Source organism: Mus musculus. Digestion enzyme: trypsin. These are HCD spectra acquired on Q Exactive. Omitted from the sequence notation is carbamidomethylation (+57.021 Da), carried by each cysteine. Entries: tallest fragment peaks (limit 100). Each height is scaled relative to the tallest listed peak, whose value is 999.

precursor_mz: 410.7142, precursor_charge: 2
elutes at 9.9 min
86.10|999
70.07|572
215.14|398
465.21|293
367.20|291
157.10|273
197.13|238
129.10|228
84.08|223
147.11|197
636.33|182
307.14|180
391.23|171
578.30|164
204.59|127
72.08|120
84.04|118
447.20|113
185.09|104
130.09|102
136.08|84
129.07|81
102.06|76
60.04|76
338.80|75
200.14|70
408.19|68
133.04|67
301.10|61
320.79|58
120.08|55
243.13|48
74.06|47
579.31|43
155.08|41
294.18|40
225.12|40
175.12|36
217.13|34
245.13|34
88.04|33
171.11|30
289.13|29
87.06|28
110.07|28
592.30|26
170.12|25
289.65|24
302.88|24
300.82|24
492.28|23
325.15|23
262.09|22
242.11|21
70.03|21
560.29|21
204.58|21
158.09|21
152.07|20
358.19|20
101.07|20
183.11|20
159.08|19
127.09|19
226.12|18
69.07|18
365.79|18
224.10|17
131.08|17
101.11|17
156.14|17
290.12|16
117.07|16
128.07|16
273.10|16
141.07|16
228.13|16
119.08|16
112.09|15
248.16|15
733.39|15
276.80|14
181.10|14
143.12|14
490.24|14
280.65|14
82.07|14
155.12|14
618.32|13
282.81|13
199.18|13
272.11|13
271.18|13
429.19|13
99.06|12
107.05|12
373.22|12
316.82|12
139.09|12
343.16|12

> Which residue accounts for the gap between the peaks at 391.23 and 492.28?
The match is threonine (T): gap 101.05, residue mass 101.05.

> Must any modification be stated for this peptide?
No.

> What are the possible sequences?
SPGSTPFK
Match confidence: 99%

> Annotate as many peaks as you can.
147.11: y1+ | 294.18: y2+ | 391.23: y3+ | 492.28: y4+ | 636.33: y6+ | 733.39: y7+ | 367.20: y7++ | 185.09: b2+ | 242.11: b3+ | 129.10: y1-H2O+ | 130.09: y1-NH3+ | 373.22: y3-H2O+ | 618.32: y6-H2O+ | 358.19: y7-H2O++ | 224.10: b3-H2O+ | 60.04: a1+ | 157.10: a2+ | 343.16: internal PGST | 70.07: P immonium | 74.06: T immonium | 84.08: K-NH3 immonium | 101.11: K immonium | 120.08: F immonium